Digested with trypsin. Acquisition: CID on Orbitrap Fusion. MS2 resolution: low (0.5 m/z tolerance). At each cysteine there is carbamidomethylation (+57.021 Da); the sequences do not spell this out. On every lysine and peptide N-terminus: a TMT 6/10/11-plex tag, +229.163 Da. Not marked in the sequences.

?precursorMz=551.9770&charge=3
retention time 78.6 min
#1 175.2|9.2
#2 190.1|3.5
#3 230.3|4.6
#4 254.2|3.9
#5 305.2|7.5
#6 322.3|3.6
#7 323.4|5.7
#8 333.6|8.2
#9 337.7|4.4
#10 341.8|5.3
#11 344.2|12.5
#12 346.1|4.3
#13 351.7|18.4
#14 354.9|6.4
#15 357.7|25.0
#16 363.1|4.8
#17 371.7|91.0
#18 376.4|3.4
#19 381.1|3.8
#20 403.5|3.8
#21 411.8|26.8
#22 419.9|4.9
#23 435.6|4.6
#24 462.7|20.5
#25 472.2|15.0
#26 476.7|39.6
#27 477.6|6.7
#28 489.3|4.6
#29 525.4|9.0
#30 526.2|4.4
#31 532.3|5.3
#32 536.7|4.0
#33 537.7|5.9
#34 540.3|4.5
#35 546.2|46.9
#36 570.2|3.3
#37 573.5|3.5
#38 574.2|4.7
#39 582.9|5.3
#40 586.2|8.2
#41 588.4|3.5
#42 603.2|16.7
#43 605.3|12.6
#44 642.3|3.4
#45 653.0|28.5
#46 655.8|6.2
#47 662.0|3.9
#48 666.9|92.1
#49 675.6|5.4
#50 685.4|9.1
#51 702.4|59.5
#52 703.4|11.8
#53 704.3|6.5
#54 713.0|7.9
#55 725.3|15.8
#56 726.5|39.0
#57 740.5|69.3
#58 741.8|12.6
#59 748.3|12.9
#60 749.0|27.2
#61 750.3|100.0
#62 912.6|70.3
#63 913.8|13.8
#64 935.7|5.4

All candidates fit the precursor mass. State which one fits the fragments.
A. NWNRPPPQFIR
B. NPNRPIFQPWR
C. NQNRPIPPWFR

C, sequence NQNRPIPPWFR. Count of matched b and y ions: 6 for A, 6 for B and 18 for C.

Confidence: 99%
Marked peaks:
mz,ion
175.2,y(1)
305.2,y(2)-NH3
322.3,y(2)
344.2,b(1)
351.7,y(5)^2+
371.7,b(4)^2+
472.2,b(2)
476.7,b(6)^2+
525.4,b(7)^2+
546.2,precursor-H2O^3+
586.2,b(3)
605.3,y(4)
655.8,y(10)^2+
666.9,b(9)^2+
685.4,y(5)-NH3
702.4,y(5)
703.4,y(5) M+1
725.3,b(4)-NH3
740.5,b(10)^2+
912.6,y(7)
913.8,y(7) M+1